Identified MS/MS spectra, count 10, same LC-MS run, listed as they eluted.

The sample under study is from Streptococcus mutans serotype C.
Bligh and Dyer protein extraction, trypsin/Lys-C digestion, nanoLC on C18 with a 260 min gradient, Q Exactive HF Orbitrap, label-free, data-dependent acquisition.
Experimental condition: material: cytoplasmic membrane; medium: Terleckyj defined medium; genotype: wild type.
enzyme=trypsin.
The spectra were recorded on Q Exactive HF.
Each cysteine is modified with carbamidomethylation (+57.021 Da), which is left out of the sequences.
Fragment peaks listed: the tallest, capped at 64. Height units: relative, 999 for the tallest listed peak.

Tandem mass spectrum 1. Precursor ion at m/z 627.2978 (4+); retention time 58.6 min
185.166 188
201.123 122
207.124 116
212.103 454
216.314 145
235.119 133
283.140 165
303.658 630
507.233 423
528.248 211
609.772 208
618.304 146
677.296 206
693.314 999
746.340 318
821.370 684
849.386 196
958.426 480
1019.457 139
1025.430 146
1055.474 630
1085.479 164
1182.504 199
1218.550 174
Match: VGIPNAQEHINDYPHQWSGGMR
ID confidence: very likely
Lower-ranked matches: none
PTMs: none; Explained intensity: 74%
Interpreted peaks:
185.166 188 unassigned
201.123 122 unassigned
207.124 116 internal PH-CO
212.103 454 internal PN
216.314 145 unassigned
235.119 133 internal PH
283.140 165 internal PNA
303.658 630 unassigned
507.233 423 y(5)
528.248 211 y(9)^2
609.772 208 y(10)^2
618.304 146 unassigned
677.296 206 internal PNAQEH
693.314 999 y(6)
746.340 318 y(19)^3
821.370 684 y(7)
849.386 196 y(14)^2
958.426 480 y(8)
1019.457 139 unassigned
1025.430 146 unassigned
1055.474 630 y(9)
1085.479 164 unassigned
1182.504 199 unassigned
1218.550 174 y(10)

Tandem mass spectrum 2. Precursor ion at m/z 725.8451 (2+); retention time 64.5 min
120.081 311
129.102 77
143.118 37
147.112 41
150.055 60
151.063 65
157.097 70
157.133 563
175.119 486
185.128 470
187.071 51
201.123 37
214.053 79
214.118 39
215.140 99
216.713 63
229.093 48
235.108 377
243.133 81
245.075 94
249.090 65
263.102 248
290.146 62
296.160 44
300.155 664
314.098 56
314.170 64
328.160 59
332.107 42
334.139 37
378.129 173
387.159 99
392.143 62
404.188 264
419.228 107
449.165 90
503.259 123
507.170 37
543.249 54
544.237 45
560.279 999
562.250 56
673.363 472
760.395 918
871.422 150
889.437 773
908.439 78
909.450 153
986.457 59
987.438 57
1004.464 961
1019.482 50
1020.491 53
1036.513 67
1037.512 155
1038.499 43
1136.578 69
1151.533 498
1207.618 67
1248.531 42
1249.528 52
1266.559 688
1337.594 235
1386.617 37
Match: LADFDESLGVNDR
ID confidence: near certain
Lower-ranked matches: none
PTMs: none; Explained intensity: 86%
Interpreted peaks:
120.081 311 Imm-F
129.102 77 internal GV-CO
143.118 37 unassigned
147.112 41 unassigned
150.055 60 unassigned
151.063 65 unassigned
157.097 70 internal GV
157.133 563 a(2)
175.119 486 y(1)
185.128 470 b(2)
187.071 51 internal AD
201.123 37 internal SL
214.053 79 unassigned
214.118 39 internal VN
215.140 99 unassigned
216.713 63 unassigned
229.093 48 unassigned
235.108 377 internal DF-CO
243.133 81 unassigned
245.075 94 internal DE
249.090 65 unassigned
263.102 248 internal DF
290.146 62 y(2)
296.160 44 unassigned
300.155 664 b(3)
314.098 56 internal DES-H2O
314.170 64 unassigned
328.160 59 unassigned
332.107 42 internal DES
334.139 37 internal ADF
378.129 173 internal DFD
387.159 99 y(3)-NH3
392.143 62 internal FDE
404.188 264 y(3)
419.228 107 unassigned
449.165 90 internal ADFD
503.259 123 y(4)
507.170 37 internal DFDE
543.249 54 y(5)-NH3
544.237 45 b(5)-H2O
560.279 999 y(5)
562.250 56 b(5)
673.363 472 y(6)
760.395 918 y(7)
871.422 150 y(8)-H2O
889.437 773 y(8)
908.439 78 unassigned
909.450 153 unassigned
986.457 59 y(9)-H2O
987.438 57 y(9)-NH3
1004.464 961 y(9)
1019.482 50 unassigned
1020.491 53 unassigned
1036.513 67 unassigned
1037.512 155 unassigned
1038.499 43 unassigned
1136.578 69 unassigned
1151.533 498 y(10)
1207.618 67 unassigned
1248.531 42 unassigned
1249.528 52 y(11)-NH3
1266.559 688 y(11)
1337.594 235 y(12)
1386.617 37 unassigned

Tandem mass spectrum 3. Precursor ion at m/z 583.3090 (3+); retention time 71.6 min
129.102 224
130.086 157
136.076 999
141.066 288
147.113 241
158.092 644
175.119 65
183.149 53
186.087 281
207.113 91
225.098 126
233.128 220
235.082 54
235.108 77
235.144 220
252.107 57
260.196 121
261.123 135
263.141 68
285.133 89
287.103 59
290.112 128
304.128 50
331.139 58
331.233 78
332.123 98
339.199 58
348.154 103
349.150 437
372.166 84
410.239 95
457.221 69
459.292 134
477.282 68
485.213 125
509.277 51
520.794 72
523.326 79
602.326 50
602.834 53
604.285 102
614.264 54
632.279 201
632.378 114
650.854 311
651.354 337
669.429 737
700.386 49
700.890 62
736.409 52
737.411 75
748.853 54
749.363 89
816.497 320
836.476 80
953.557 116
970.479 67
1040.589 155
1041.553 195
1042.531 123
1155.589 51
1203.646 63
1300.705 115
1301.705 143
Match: NAYVPYSHFPIGAALK
ID confidence: near certain
Lower-ranked matches: none
PTMs: none; Explained intensity: 80%
Interpreted peaks:
129.102 224 y(1)-H2O
130.086 157 y(1)-NH3
136.076 999 Imm-Y
141.066 288 unassigned
147.113 241 y(1)
158.092 644 a(2)
175.119 65 unassigned
183.149 53 unassigned
186.087 281 b(2)
207.113 91 internal AY-CO
225.098 126 internal SH
233.128 220 internal PY-CO
235.082 54 unassigned
235.108 77 internal AY
235.144 220 internal YV-CO
252.107 57 unassigned
260.196 121 y(2)
261.123 135 internal PY
263.141 68 internal YV
285.133 89 internal HF
287.103 59 unassigned
290.112 128 unassigned
304.128 50 unassigned
331.139 58 b(3)-H2O
331.233 78 y(3)
332.123 98 b(3)-NH3
339.199 58 internal PIGA
348.154 103 internal PYS
349.150 437 b(3)
372.166 84 internal SHF
410.239 95 internal PIGAA
457.221 69 unassigned
459.292 134 y(5)
477.282 68 y(9)^2
485.213 125 internal PYSH
509.277 51 unassigned
520.794 72 y(10)^2
523.326 79 internal PIGAAL
602.326 50 y(11)^2
602.834 53 unassigned
604.285 102 unassigned
614.264 54 unassigned
632.279 201 internal PYSHF
632.378 114 unassigned
650.854 311 y(12)^2
651.354 337 y(12)^2 M+1
669.429 737 y(7)
700.386 49 y(13)^2
700.890 62 y(13)^2 M+1
736.409 52 unassigned
737.411 75 unassigned
748.853 54 unassigned
749.363 89 unassigned
816.497 320 y(8)
836.476 80 unassigned
953.557 116 y(9)
970.479 67 unassigned
1040.589 155 y(10)
1041.553 195 unassigned
1042.531 123 unassigned
1155.589 51 unassigned
1203.646 63 y(11)
1300.705 115 y(12)
1301.705 143 y(12) M+1

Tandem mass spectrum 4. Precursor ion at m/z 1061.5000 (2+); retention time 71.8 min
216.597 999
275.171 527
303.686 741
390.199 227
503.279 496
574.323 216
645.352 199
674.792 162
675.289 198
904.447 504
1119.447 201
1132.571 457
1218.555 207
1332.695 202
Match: KSENTDDTVEVMQAALDGAK
ID confidence: very likely
Lower-ranked matches: none
PTMs: none; Explained intensity: 61%
Interpreted peaks:
216.597 999 unassigned
275.171 527 y(3)
303.686 741 unassigned
390.199 227 y(4)
503.279 496 y(5)
574.323 216 y(6)
645.352 199 y(7)
674.792 162 unassigned
675.289 198 b(6)
904.447 504 y(9)
1119.447 201 unassigned
1132.571 457 y(11)
1218.555 207 b(11)
1332.695 202 y(13)

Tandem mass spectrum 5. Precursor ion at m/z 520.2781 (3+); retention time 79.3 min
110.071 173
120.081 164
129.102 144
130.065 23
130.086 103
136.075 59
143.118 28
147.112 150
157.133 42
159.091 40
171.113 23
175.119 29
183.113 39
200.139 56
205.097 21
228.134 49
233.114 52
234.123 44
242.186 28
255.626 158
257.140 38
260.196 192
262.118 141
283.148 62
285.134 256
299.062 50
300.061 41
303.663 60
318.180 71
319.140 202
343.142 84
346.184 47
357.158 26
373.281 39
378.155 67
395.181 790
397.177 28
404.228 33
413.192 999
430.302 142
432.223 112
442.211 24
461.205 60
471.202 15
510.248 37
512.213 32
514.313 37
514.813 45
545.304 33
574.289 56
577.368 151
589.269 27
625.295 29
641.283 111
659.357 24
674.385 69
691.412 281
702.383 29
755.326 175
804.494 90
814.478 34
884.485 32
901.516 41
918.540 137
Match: HFQPMNINFGIIK
ID confidence: near certain
Lower-ranked matches: none
PTMs: none; Explained intensity: 82%
Interpreted peaks:
110.071 173 Imm-H
120.081 164 Imm-F
129.102 144 y(1)-H2O
130.065 23 unassigned
130.086 103 y(1)-NH3
136.075 59 unassigned
143.118 28 internal GI-CO
147.112 150 y(1)
157.133 42 unassigned
159.091 40 unassigned
171.113 23 internal GI
175.119 29 unassigned
183.113 39 unassigned
200.139 56 internal NI-CO
205.097 21 internal FG
228.134 49 internal NI
233.114 52 unassigned
234.123 44 internal NF-CO
242.186 28 y(2)-H2O
255.626 158 b(4)^2
257.140 38 a(2)
260.196 192 y(2)
262.118 141 internal NF
283.148 62 unassigned
285.134 256 b(2)
299.062 50 unassigned
300.061 41 unassigned
303.663 60 unassigned
318.180 71 internal FGI
319.140 202 internal NFG
343.142 84 internal PMN
346.184 47 unassigned
357.158 26 internal QPM
373.281 39 y(3)
378.155 67 unassigned
395.181 790 b(3)-H2O
397.177 28 unassigned
404.228 33 unassigned
413.192 999 b(3)
430.302 142 y(4)
432.223 112 internal INFG
442.211 24 unassigned
461.205 60 unassigned
471.202 15 internal QPMN
510.248 37 b(4)
512.213 32 unassigned
514.313 37 unassigned
514.813 45 unassigned
545.304 33 unassigned
574.289 56 unassigned
577.368 151 y(5)
589.269 27 unassigned
625.295 29 unassigned
641.283 111 b(5)
659.357 24 unassigned
674.385 69 y(6)-NH3
691.412 281 y(6)
702.383 29 unassigned
755.326 175 b(6)
804.494 90 y(7)
814.478 34 unassigned
884.485 32 unassigned
901.516 41 y(8)-NH3
918.540 137 y(8)

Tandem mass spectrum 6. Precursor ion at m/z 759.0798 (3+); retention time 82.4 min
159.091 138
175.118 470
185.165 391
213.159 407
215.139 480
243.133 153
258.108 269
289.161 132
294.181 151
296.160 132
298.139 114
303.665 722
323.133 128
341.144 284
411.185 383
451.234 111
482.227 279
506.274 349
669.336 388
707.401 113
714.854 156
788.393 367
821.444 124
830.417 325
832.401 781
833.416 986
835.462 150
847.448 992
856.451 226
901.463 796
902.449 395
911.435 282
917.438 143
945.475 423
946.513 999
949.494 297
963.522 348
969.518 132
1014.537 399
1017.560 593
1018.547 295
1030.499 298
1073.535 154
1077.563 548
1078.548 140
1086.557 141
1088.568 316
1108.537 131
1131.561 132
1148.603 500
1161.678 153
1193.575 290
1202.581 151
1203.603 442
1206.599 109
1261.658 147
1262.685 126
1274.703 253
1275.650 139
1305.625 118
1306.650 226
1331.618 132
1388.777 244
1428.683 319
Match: ASKTEEIAALLANGAQADKVFK
ID confidence: very likely
Lower-ranked matches: none
PTMs: none; Explained intensity: 18%
Interpreted peaks:
159.091 138 unassigned
175.118 470 unassigned
185.165 391 unassigned
213.159 407 unassigned
215.139 480 unassigned
243.133 153 unassigned
258.108 269 unassigned
289.161 132 unassigned
294.181 151 y(2)
296.160 132 unassigned
298.139 114 unassigned
303.665 722 unassigned
323.133 128 unassigned
341.144 284 unassigned
411.185 383 unassigned
451.234 111 b(9)^2
482.227 279 unassigned
506.274 349 unassigned
669.336 388 unassigned
707.401 113 y(6)
714.854 156 unassigned
788.393 367 unassigned
821.444 124 unassigned
830.417 325 b(8)
832.401 781 unassigned
833.416 986 unassigned
835.462 150 y(7)
847.448 992 unassigned
856.451 226 unassigned
901.463 796 b(9)
902.449 395 unassigned
911.435 282 unassigned
917.438 143 unassigned
945.475 423 unassigned
946.513 999 unassigned
949.494 297 unassigned
963.522 348 y(9)
969.518 132 unassigned
1014.537 399 b(10)
1017.560 593 unassigned
1018.547 295 unassigned
1030.499 298 unassigned
1073.535 154 unassigned
1077.563 548 y(10)
1078.548 140 unassigned
1086.557 141 unassigned
1088.568 316 unassigned
1108.537 131 unassigned
1131.561 132 y(11)-NH3
1148.603 500 y(11)
1161.678 153 unassigned
1193.575 290 unassigned
1202.581 151 unassigned
1203.603 442 unassigned
1206.599 109 unassigned
1261.658 147 unassigned
1262.685 126 unassigned
1274.703 253 unassigned
1275.650 139 unassigned
1305.625 118 unassigned
1306.650 226 unassigned
1331.618 132 unassigned
1388.777 244 unassigned
1428.683 319 unassigned
Likely also present: VSEEQLYYIMSR [z=2] - y(1) 175.118, y(4) 506.274, y(5) 669.336, y(6) 832.401, y(8) 1073.535, y(9) 1202.581, y(10) 1331.618

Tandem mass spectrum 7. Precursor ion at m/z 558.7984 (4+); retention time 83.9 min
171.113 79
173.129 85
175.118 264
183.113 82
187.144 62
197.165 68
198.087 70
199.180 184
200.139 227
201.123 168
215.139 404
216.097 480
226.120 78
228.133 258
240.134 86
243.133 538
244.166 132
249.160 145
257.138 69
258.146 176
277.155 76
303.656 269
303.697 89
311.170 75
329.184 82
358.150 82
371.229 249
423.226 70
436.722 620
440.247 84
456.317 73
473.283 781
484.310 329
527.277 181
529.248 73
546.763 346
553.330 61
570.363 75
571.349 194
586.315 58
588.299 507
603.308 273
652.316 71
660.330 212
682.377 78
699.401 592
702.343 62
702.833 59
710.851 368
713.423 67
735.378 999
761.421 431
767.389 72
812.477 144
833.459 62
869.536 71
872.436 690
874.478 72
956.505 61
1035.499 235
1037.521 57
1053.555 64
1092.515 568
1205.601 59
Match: KELISQLTNLGYHFDGLQR
ID confidence: near certain
Lower-ranked matches: none
PTMs: none; Explained intensity: 77%
Interpreted peaks:
171.113 79 internal LG
173.129 85 internal IS-CO
175.118 264 y(1)
183.113 82 internal IS-H2O
187.144 62 internal LT-CO
197.165 68 unassigned
198.087 70 internal SQ-H2O
199.180 184 unassigned
200.139 227 internal NL-CO
201.123 168 internal IS
215.139 404 internal LT
216.097 480 internal SQ
226.120 78 unassigned
228.133 258 internal NL
240.134 86 b(2)-H2O
243.133 538 internal EL
244.166 132 unassigned
249.160 145 unassigned
257.138 69 unassigned
258.146 176 b(2)
277.155 76 unassigned
303.656 269 unassigned
303.697 89 unassigned
311.170 75 internal ISQ-H2O
329.184 82 internal ISQ
358.150 82 internal GYH
371.229 249 b(3)
423.226 70 unassigned
436.722 620 y(7)^2
440.247 84 unassigned
456.317 73 a(4)
473.283 781 y(4)
484.310 329 b(4)
527.277 181 unassigned
529.248 73 unassigned
546.763 346 y(9)^2
553.330 61 b(5)-H2O
570.363 75 unassigned
571.349 194 b(5)
586.315 58 unassigned
588.299 507 unassigned
603.308 273 y(10)^2
652.316 71 unassigned
660.330 212 y(11)^2
682.377 78 b(6)-NH3
699.401 592 b(6)
702.343 62 y(12)-NH3^2
702.833 59 unassigned
710.851 368 y(12)^2
713.423 67 unassigned
735.378 999 y(6)
761.421 431 unassigned
767.389 72 y(13)^2
812.477 144 b(7)
833.459 62 unassigned
869.536 71 unassigned
872.436 690 y(7)
874.478 72 unassigned
956.505 61 b(17)-H2O^2
1035.499 235 y(8)
1037.521 57 unassigned
1053.555 64 unassigned
1092.515 568 y(9)
1205.601 59 y(10)

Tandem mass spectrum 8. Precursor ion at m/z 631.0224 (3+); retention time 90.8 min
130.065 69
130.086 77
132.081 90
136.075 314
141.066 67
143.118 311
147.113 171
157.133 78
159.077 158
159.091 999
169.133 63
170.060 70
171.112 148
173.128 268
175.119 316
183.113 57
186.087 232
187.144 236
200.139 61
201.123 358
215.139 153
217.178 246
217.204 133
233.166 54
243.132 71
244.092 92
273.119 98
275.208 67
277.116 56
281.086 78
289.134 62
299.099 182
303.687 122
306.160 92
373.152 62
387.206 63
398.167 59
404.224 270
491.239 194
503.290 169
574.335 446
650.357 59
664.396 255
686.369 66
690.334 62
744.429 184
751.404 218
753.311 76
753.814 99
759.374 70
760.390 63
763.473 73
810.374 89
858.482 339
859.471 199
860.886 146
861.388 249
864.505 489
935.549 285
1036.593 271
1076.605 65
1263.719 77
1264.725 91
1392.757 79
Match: LSGQLENLTATVFELKK
ID confidence: near certain
Lower-ranked matches: none
PTMs: none; Explained intensity: 28%
Interpreted peaks:
130.065 69 unassigned
130.086 77 y(1)-NH3
132.081 90 unassigned
136.075 314 unassigned
141.066 67 unassigned
143.118 311 unassigned
147.113 171 y(1)
157.133 78 unassigned
159.077 158 unassigned
159.091 999 unassigned
169.133 63 unassigned
170.060 70 unassigned
171.112 148 unassigned
173.128 268 a(2)
175.119 316 unassigned
183.113 57 b(2)-H2O
186.087 232 unassigned
187.144 236 unassigned
200.139 61 unassigned
201.123 358 b(2)
215.139 153 unassigned
217.178 246 unassigned
217.204 133 unassigned
233.166 54 unassigned
243.132 71 unassigned
244.092 92 unassigned
273.119 98 internal SGQ
275.208 67 y(2)
277.116 56 unassigned
281.086 78 unassigned
289.134 62 unassigned
299.099 182 unassigned
303.687 122 unassigned
306.160 92 unassigned
373.152 62 unassigned
387.206 63 unassigned
398.167 59 unassigned
404.224 270 unassigned
491.239 194 unassigned
503.290 169 unassigned
574.335 446 unassigned
650.357 59 unassigned
664.396 255 y(5)
686.369 66 unassigned
690.334 62 unassigned
744.429 184 y(13)-H2O^2
751.404 218 unassigned
753.311 76 unassigned
753.814 99 unassigned
759.374 70 unassigned
760.390 63 unassigned
763.473 73 y(6)
810.374 89 unassigned
858.482 339 unassigned
859.471 199 unassigned
860.886 146 unassigned
861.388 249 unassigned
864.505 489 y(7)
935.549 285 y(8)
1036.593 271 y(9)
1076.605 65 unassigned
1263.719 77 y(11)
1264.725 91 y(11) M+1
1392.757 79 y(12)

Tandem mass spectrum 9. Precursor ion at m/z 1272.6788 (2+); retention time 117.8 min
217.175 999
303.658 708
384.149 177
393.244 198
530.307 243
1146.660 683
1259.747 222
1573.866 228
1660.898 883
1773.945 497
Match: TGQNLEQLSNEAIYVQLLHFVK
ID confidence: very likely
Lower-ranked matches: none
PTMs: none; Explained intensity: 54%
Interpreted peaks:
217.175 999 unassigned
303.658 708 unassigned
384.149 177 b(4)-NH3
393.244 198 y(3)
530.307 243 y(4)
1146.660 683 y(9)
1259.747 222 y(10)
1573.866 228 y(13)
1660.898 883 y(14)
1773.945 497 unassigned

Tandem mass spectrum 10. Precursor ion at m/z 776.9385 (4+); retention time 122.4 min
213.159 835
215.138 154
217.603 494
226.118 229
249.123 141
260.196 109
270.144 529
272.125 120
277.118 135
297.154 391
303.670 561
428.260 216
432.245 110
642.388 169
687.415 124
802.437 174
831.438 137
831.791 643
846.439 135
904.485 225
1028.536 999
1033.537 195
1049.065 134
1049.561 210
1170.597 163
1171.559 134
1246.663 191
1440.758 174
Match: VLLSSLPGAAVTSIKIDGVLHEFDTIPGVR
ID confidence: very likely
Lower-ranked matches: none
PTMs: none; Explained intensity: 39%
Interpreted peaks:
213.159 835 b(2)
215.138 154 unassigned
217.603 494 unassigned
226.118 229 internal PGA
249.123 141 unassigned
260.196 109 unassigned
270.144 529 unassigned
272.125 120 internal DGV
277.118 135 unassigned
297.154 391 internal PGAA
303.670 561 unassigned
428.260 216 y(4)
432.245 110 unassigned
642.388 169 y(6)
687.415 124 unassigned
802.437 174 unassigned
831.438 137 unassigned
831.791 643 unassigned
846.439 135 unassigned
904.485 225 y(8)
1028.536 999 unassigned
1033.537 195 y(9)
1049.065 134 y(19)^2
1049.561 210 y(19)^2 M+1
1170.597 163 y(10)
1171.559 134 unassigned
1246.663 191 y(24)^2
1440.758 174 unassigned